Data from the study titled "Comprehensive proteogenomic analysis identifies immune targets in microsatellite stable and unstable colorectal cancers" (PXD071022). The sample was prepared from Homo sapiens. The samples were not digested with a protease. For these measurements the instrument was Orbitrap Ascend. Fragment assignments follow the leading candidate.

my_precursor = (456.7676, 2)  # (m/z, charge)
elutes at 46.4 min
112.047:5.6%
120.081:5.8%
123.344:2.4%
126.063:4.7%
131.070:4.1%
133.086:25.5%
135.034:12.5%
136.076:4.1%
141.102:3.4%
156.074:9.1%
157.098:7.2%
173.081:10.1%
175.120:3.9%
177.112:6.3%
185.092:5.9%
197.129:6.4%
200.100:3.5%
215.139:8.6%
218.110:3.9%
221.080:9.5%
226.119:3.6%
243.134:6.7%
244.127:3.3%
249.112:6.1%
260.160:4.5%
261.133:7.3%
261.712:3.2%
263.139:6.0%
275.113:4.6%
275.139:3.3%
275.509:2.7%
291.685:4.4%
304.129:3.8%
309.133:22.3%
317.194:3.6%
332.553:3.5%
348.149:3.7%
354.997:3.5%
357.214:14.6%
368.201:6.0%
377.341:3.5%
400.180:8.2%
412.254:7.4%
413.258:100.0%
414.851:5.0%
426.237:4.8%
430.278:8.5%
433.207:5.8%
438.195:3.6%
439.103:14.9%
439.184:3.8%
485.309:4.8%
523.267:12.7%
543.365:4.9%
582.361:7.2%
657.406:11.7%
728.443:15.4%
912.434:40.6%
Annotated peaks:
y(1) +R 175.12
y(3) +AA 317.19
y(4) +I 430.28
y(5) +L 543.37
y(6) +N 657.41
y(7) +A 728.44
b(2) +SP 185.09
a(2) 157.10
int. ANLI 412.25
Putative IDs:
1. SPANLIAAR, high, 99%
Modified residues: none
Formula: C39H69N13O12
Intensity explained: 13%
Bond coverage: 6 of 8
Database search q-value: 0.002
Protein: ATP-binding cassette sub-family C member 3 (ABCC3, O15438)
Neutral mass: 911.521 Da
Order not shown by the fragments: S1-P2